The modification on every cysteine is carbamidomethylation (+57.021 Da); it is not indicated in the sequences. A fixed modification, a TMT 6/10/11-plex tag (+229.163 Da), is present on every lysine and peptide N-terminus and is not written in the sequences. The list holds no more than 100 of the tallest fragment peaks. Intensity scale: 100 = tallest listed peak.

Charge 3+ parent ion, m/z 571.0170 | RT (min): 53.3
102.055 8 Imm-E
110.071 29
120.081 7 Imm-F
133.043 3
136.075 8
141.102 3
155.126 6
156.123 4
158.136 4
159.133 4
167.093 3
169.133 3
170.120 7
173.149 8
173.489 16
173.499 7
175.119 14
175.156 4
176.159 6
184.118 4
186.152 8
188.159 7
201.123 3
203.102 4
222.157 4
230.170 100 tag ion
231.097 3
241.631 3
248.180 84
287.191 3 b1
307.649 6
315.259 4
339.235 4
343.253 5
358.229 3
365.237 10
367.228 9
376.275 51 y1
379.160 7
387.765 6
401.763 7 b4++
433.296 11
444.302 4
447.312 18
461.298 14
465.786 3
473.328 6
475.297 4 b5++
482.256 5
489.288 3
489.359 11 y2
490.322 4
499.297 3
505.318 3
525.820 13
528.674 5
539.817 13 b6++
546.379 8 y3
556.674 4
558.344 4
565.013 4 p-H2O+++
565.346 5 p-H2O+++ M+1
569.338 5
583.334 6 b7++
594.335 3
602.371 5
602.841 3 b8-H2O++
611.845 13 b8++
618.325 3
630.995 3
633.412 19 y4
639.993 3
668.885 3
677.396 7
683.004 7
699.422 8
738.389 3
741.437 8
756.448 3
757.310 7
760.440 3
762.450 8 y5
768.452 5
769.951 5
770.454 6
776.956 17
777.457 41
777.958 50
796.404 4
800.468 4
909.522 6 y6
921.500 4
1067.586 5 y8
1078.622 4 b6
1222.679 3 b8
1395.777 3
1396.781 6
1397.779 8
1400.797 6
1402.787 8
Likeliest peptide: GKGTFESGLK
Confidence in the match: almost certain
Modified residues: only the fixed ones; Molecular formula: C69[13C]12H134N15[15N]3O21; Calculated monoisotopic mass: 1710.0285 Da; Intensity explained: 31%; Bonds covered: 8 of 9; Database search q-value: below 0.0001; Precursor neutral mass: 1710.029 Da; Stretches of unproven order: G3-T4

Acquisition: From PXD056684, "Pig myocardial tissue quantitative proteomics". In terms of species, the sample is from Sus scrofa domesticus. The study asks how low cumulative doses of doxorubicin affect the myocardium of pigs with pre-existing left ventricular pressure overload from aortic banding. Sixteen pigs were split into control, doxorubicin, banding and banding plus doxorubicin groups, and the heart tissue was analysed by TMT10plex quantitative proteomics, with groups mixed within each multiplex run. Proteolysis: trypsin. Acquired on Orbitrap Fusion with HCD.